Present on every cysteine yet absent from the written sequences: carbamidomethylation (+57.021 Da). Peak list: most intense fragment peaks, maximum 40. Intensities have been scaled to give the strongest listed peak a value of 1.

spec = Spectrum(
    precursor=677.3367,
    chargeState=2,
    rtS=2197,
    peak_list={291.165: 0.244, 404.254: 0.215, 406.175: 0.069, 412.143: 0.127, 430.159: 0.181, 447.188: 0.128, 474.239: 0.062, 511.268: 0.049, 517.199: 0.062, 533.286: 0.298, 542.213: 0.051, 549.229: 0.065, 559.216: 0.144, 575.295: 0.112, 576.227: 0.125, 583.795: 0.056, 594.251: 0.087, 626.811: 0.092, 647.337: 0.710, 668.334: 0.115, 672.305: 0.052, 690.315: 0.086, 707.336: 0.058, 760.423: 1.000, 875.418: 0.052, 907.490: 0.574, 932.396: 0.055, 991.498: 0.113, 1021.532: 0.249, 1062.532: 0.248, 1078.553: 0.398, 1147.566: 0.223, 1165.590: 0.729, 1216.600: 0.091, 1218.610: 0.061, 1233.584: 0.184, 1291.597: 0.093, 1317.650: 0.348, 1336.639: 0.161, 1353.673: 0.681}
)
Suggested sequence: TSSGNFLNELSGK
Certainty: 0.99
Modifications: none | Formula: C57H92N16O22 | Calculated mass: 1352.6572 Da | Intensity explained: 74% | Bonds covered: 10 of 12 | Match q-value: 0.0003 | Species: Flavobacterium johnsoniae | Termini: one end was not made by the enzyme | Residues the ladder does not order: S11-K13
Ion assignments: y7 760.423, y11 1165.590, y6 647.337, parent 1353.673, y8 907.490, y10 1078.553, y5 533.286, y9 1021.532, y3 291.165, y11-H2O 1147.566, y4 404.254, b5-NH3 430.159, b5 447.188, parent-H2O(2+) 668.334, y12(2+) 626.811, b6 594.251, b7-NH3 690.315, int(SGNF) 406.175, b7 707.336, b9-H2O 932.396, y9(2+) 511.268

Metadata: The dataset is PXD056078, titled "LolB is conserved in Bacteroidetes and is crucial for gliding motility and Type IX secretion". Sample organism: Flavobacterium johnsoniae. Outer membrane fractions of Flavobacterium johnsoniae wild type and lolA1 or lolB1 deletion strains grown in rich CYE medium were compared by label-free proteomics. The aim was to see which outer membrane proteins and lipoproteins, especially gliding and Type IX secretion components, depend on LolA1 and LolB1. Proteins were proteolysed with trypsin. The instrument used was timsTOF Pro.